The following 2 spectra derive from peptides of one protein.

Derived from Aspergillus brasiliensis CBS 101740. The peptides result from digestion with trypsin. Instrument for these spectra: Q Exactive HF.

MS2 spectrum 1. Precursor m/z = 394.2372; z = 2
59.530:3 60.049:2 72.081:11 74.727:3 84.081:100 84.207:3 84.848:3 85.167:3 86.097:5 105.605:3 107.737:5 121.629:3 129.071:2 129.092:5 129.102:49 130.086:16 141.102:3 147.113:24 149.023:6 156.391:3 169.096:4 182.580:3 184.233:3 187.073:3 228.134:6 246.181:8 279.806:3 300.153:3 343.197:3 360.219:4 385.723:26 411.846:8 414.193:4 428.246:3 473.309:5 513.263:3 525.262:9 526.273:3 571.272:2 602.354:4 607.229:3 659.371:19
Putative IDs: {"KGELNVK": "99%"}
Labelled peaks: 72.081 Imm-V, 84.081 Imm-K-NH3, 86.097 Imm-L/I, 129.102 y1-H2O, 130.086 y1-NH3, 147.113 y1, 169.096 b2-NH3, 246.181 y2, 300.153 internal GEL, 343.197 y3-NH3, 360.219 y3, 385.723 parent-NH3^2, 428.246 b4, 473.309 y4, 525.262 b5-NH3, 602.354 y5, 659.371 y6

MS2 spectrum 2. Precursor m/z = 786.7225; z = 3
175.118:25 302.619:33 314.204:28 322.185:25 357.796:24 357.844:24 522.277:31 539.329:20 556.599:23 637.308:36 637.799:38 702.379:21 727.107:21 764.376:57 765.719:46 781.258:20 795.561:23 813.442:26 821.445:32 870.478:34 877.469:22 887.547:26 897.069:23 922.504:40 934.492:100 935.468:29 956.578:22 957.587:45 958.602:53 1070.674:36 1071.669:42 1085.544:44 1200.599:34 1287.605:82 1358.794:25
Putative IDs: {"RVM(+15.99)FVDIGHSDYTASIVEFR": "99%"}
Labelled peaks: 175.118 y1, 322.185 y2, 637.308 b11^2, 764.376 b6, 821.445 y7, 870.478 b8-CH4SO, 877.469 b7, 922.504 y8, 934.492 b8, 1085.544 y9, 1200.599 y10, 1287.605 y11

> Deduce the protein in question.
Uncharacterized protein (ASPBRDRAFT_671211, A0A1L9UPN0).

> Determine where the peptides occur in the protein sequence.
RVMFVDIGHSDYTASIVEFR (196-215), KGELNVK (216-222).

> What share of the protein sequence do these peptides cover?
In residues: 27 of 712, or 4%.